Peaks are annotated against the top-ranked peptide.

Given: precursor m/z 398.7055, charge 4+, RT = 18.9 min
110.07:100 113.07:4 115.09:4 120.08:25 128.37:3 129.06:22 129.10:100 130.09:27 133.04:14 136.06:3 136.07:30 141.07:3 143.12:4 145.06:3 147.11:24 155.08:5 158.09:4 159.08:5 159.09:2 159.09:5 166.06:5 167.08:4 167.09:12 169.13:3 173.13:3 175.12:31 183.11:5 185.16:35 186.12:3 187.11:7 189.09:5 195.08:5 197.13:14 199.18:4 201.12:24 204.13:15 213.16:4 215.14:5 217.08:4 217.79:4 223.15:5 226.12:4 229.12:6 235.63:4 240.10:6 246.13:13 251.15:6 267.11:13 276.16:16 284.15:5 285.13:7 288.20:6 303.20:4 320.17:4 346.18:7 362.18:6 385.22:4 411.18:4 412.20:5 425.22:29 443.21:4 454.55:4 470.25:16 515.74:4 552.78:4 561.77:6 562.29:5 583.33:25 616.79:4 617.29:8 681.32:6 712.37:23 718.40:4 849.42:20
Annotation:
y1+ 175.12
y2+ 276.16
y3+ 470.25
y3++ 235.63
y4+ 583.33
y5+ 712.37
y6+ 849.42
y6++ 425.22
b2+ 213.16
b9++ 561.77
y1-NH3+ 158.09
y9-H2O++ 616.79
y9-NH3++ 617.29
y10-H2O++ 681.32
b9-H2O++ 552.78
a2+ 185.16
imm H 110.07
imm C(cam) 133.04
Possible sequences: {"IVEQC(+57.02)IHELH(+57.02)TR": 0.90}
Formula: C67H110N22O21S
Calculated monoisotopic mass: 1590.7937 Da
Matched intensity: 40%
Bond coverage: 7 of 11
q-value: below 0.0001
Protein: Proteasome subunit beta (PHATRDRAFT_19341, B7FVS5)
Position in protein: 158-169
Neutral mass: 1590.793 Da
Residues the ladder does not order: I1-V2, E3-I6

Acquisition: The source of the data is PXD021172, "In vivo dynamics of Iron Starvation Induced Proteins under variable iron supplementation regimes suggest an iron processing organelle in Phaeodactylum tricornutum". The analysed material came from Phaeodactylum tricornutum. Experimental condition: material: cells. Cleaved with trypsin. Instrument: Q Exactive Plus.